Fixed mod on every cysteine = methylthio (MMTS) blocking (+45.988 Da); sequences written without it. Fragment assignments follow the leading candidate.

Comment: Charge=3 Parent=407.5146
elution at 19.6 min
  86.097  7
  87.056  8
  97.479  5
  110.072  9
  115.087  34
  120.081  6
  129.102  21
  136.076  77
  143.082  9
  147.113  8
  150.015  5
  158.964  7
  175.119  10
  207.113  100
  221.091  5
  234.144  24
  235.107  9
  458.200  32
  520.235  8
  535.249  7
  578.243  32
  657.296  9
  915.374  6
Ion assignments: {"y1 +R": 175.119, "y4 +DTE": 520.235, "y5 +H": 657.296, "y8^2 +GSN": 458.200, "b2 +AA": 143.082, "a2": 115.087, "internal-AY-28": 207.113, "internal-YG": 221.091, "internal-AY": 235.107, "imm(N)": 87.056, "imm(H)": 110.072, "imm(Y)": 136.076}
Top candidate: AAYGSNHDTER (firm, 99%)
Mods: none; Monoisotopic mass: 1219.5218 Da; Precursor error: +0.2 ppm; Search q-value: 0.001; Order not shown by the fragments: G4-N6, D8-E10

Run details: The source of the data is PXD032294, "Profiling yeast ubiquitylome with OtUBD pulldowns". Source organism: Saccharomyces cerevisiae. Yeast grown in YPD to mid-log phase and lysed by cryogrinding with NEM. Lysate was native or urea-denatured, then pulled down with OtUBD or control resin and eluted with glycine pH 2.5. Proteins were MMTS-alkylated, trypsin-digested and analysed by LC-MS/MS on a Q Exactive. Digested with trypsin. Mass spectrometer: Q Exactive.